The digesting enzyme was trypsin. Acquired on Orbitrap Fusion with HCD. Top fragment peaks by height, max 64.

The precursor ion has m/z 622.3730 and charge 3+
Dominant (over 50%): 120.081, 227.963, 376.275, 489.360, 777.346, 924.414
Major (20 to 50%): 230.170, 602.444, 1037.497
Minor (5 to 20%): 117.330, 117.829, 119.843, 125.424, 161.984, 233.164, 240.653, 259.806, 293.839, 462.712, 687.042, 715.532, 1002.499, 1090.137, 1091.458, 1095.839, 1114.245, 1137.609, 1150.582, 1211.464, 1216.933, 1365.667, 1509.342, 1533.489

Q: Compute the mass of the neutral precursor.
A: 1864.097 Da, calculated as (m/z − 1.00728) × 3.

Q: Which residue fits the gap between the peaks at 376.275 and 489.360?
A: Peak-to-peak difference 113.085; matches leucine or isoleucine (L/I), residue mass 113.084.

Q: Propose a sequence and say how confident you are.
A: [TMT6plex]-SEESDFLLLILK[TMT6plex]
Probability: 99%
Other possibilities: nothing close

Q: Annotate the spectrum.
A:
| m/z | ion |
|---|---|
| 120.081 | Imm-F |
| 230.170 | intact tag |
| 376.275 | y1 |
| 489.360 | y2 |
| 602.444 | y3 |
| 715.532 | y4 |
| 777.346 | b5 |
| 924.414 | b6 |
| 1037.497 | b7 |
| 1150.582 | b8 |

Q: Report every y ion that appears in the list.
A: y1, y2, y3 and y4.